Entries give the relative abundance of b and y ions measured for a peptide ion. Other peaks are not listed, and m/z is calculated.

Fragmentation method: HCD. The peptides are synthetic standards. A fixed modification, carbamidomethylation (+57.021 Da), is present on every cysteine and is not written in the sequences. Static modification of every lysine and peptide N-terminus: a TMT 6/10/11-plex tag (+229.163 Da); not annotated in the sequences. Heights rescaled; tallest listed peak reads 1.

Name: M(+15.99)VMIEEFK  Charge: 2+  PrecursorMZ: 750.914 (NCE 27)
* 376.276 0.660 "y1"
* 377.206 1.000 "b1"
* 476.274 0.560 "b2"
* 523.344 0.930 "y2"
* 607.315 0.460 "b3"
* 652.387 0.610 "y3"
* 720.399 0.520 "b4"
* 781.429 0.950 "y4"
* 849.441 0.370 "b5"
* 894.513 0.510 "y5"
* 978.484 0.300 "b6"
* 1025.554 0.590 "y6"
* 1124.622 0.570 "y7"

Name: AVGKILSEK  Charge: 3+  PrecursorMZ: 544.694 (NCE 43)
* 301.207 0.450 "b1"
* 376.276 1.000 "y1"
* 400.276 0.210 "b2"
* 407.781 0.220 "b4++"
* 457.297 0.090 "b3"
* 464.323 0.150 "b5++"
* 505.318 0.120 "y2"
* 520.865 0.090 "b6++"
* 564.381 0.080 "b7++"
* 588.392 0.030 "y6++"
* 592.350 0.340 "y3"
* 616.903 0.130 "y7++"
* 628.903 0.070 "b8++"
* 666.437 0.120 "y8++"
* 705.434 0.230 "y4"
* 814.555 0.030 "b4"
* 818.518 0.110 "y5"
* 927.639 0.020 "b5"

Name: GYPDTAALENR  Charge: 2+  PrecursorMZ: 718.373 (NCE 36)
* 175.119 0.440 "y1"
* 287.192 0.500 "b1"
* 289.162 0.680 "y2"
* 418.204 0.080 "y3"
* 450.255 0.690 "b2"
* 531.289 0.070 "y4"
* 602.326 0.090 "y5"
* 662.335 0.690 "b4"
* 673.363 0.120 "y6"
* 763.382 0.200 "b5"
* 774.410 1.000 "y7"
* 834.419 0.380 "b6"
* 889.437 0.060 "y8"
* 905.457 0.570 "b7"
* 986.490 0.830 "y9"
* 1018.541 0.270 "b8"
* 1147.583 0.270 "b9"
* 1149.553 0.150 "y10"
* 1261.626 0.170 "b10"

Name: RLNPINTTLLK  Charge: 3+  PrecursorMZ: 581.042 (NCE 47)
* 193.639 0.274 "b1++"
* 250.181 0.053 "b2++"
* 307.203 0.526 "b3++"
* 355.729 0.811 "b4++"
* 376.276 1.000 "y1"
* 386.271 0.189 "b1"
* 412.271 0.242 "b5++"
* 469.293 0.368 "b6++"
* 489.360 0.726 "y2"
* 499.355 0.116 "b2"
* 519.817 0.095 "b7++"
* 570.340 0.042 "b8++"
* 602.444 0.253 "y3"
* 613.398 0.326 "b3"
* 703.492 0.126 "y4"
* 710.451 0.042 "b4"
* 804.539 0.074 "y5"
* 823.535 0.053 "b5"
* 918.582 0.053 "y6"
* 937.578 0.105 "b6"

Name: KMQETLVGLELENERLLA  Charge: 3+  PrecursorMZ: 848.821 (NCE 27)
* 203.139 0.050 "y2"
* 316.223 0.030 "y3"
* 472.324 0.120 "y4"
* 488.289 0.180 "b4++"
* 538.812 0.240 "b5++"
* 595.354 0.750 "b6++"
* 644.889 1.000 "b7++"
* 673.399 0.380 "b8++"
* 715.410 0.150 "y6"
* 729.941 0.350 "b9++"
* 794.463 0.550 "b10++"
* 844.452 0.290 "y7"
* 849.967 0.690 "y15++"
* 851.005 0.180 "b11++"
* 915.526 0.150 "b12++"
* 957.536 0.230 "y8"
* 972.547 0.080 "b13++"
* 1076.617 0.040 "b5"
* 1086.579 0.260 "y9"
* 1171.661 0.070 "b16++"
* 1199.663 0.080 "y10"
* 1256.684 0.420 "y11"
* 1288.770 0.050 "b7"
* 1355.753 0.130 "y12"

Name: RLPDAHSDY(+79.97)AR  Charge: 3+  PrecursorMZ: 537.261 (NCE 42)
* 175.119 0.540 "y1"
* 193.639 0.240 "b1++"
* 246.156 0.090 "y2"
* 250.181 0.050 "b2++"
* 356.221 1.000 "b4++"
* 386.271 0.160 "b1"
* 391.740 0.060 "b5++"
* 414.655 0.140 "y6++"
* 450.174 0.060 "y7++"
* 460.269 0.150 "b6++"
* 489.186 0.380 "y3"
* 556.214 0.030 "y9++"
* 561.299 0.330 "b8++"
* 604.213 0.170 "y4"
* 682.814 0.050 "b9++"
* 691.245 0.750 "y5"
* 711.435 0.300 "b4"
* 718.332 0.040 "b10++"
* 782.472 0.080 "b5"
* 828.304 0.100 "y6"
* 899.341 0.160 "y7"

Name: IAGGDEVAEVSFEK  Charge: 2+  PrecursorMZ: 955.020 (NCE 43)
* 343.254 1.000 "b1"
* 376.276 0.700 "y1"
* 414.291 0.460 "b2"
* 471.313 0.190 "b3"
* 505.318 0.240 "y2"
* 528.334 0.110 "b4"
* 643.361 0.830 "b5"
* 652.387 0.180 "y3"
* 739.419 0.250 "y4"
* 772.404 0.650 "b6"
* 838.487 0.100 "y5"
* 871.472 0.270 "b7"
* 942.509 0.200 "b8"
* 967.530 0.050 "y6"
* 1038.567 0.060 "y7"
* 1071.552 0.210 "b9"
* 1137.635 0.010 "y8"
* 1170.620 0.030 "b10"
* 1257.652 0.020 "b11"

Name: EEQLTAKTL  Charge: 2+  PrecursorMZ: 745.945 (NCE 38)
* 233.150 0.020 "y2"
* 359.213 1.000 "b1"
* 488.255 0.890 "b2"
* 590.407 0.470 "y3"
* 616.314 0.900 "b3"
* 629.874 0.840 "b7++"
* 661.445 0.430 "y4"
* 680.398 0.340 "b8++"
* 729.398 0.630 "b4"
* 762.492 0.630 "y5"
* 830.446 0.440 "b5"
* 875.576 0.270 "y6"
* 901.483 0.300 "b6"
* 1003.635 0.180 "y7"
* 1132.677 0.200 "y8"

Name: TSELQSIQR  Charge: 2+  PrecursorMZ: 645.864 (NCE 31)
* 175.119 1.000 "y1"
* 303.178 0.140 "y2"
* 331.218 0.370 "b1"
* 416.262 0.080 "y3"
* 418.250 0.140 "b2"
* 503.294 0.180 "y4"
* 547.292 0.820 "b3"
* 631.352 0.390 "y5"
* 660.377 0.740 "b4"
* 744.436 0.600 "y6"
* 788.435 0.740 "b5"
* 873.479 0.170 "y7"
* 875.467 0.990 "b6"
* 960.511 0.740 "y8"
* 988.551 0.440 "b7"
* 1116.610 0.590 "b8"

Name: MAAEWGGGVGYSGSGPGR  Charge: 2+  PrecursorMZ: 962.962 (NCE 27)
* 175.119 0.140 "y1"
* 329.193 0.070 "y3"
* 361.211 0.580 "b1"
* 386.215 0.150 "y4"
* 432.248 0.530 "b2"
* 503.285 0.350 "b3"
* 530.268 0.120 "y6"
* 617.300 0.170 "y7"
* 632.328 1.000 "b4"
* 818.407 0.480 "b5"
* 837.385 0.300 "y9"
* 875.428 0.220 "b6"
* 932.450 0.190 "b7"
* 936.453 0.110 "y10"
* 989.471 0.210 "b8"
* 993.475 0.100 "y11"
* 1050.496 0.200 "y12"
* 1088.540 0.260 "b9"
* 1107.518 0.500 "y13"
* 1145.561 0.080 "b10"
* 1293.597 0.380 "y14"
* 1308.624 0.140 "b11"
* 1395.656 0.080 "b12"
* 1422.640 0.210 "y15"
* 1493.677 0.140 "y16"
* 1564.714 0.120 "y17"